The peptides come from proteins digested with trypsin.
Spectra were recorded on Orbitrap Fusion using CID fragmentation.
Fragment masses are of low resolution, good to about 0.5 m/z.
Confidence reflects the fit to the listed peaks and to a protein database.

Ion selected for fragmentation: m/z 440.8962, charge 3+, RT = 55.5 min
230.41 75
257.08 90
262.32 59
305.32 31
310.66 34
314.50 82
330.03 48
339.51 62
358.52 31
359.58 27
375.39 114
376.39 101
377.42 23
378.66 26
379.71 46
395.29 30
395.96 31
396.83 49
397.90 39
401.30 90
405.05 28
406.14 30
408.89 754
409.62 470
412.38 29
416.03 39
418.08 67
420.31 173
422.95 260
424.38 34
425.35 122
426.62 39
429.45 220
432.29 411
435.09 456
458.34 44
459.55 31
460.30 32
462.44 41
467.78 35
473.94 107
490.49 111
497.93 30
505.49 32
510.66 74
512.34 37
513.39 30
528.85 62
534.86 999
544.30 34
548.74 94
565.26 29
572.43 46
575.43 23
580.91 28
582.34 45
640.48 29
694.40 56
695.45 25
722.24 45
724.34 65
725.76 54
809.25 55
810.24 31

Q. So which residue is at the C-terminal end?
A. Arginine (R).

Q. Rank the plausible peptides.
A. (tmt)-YATEDHLSR (95%)

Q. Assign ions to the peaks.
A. precursor-H2O 3+ at 435.09 | y7 2+ at 429.45 | y7-H2O 2+ at 420.31 | y3 at 375.39 | b6 2+ at 473.94 | y4 2+ at 257.08 | y5 2+ at 314.50 | y2 at 262.32 | b4 at 694.40 | y4 at 512.34 | b4 isotope at 695.45

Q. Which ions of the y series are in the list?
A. y2, y3, y4, y5 and y7.

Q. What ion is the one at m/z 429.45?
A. m/z 429.45 is assigned as y7 2+, that is, the last 7 residues (TEDHLSR), charge 2+.

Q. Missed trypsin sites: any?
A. Missed sites: 0.